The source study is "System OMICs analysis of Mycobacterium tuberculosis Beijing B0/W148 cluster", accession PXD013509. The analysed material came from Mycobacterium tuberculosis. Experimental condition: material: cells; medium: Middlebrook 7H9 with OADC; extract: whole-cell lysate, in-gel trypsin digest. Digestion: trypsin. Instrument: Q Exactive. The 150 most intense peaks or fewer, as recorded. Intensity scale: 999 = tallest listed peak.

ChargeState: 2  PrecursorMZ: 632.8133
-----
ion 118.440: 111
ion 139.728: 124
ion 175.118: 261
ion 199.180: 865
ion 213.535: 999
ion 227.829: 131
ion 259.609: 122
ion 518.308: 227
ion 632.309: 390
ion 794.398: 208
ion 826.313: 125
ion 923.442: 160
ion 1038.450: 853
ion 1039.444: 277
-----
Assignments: 175.118 y1 +R, 794.398 y7, 923.442 y8 +E, 1038.450 y9 +D, 199.180 a2
ID: IIDEC(cam)STVTAR, probability 90%
PTMs: carbamidomethylation on C5
Monoisotopic mass: 1263.6129 Da
Precursor mass error: -0.7 ppm
Explained intensity: 48%
Bond coverage: 4 of 10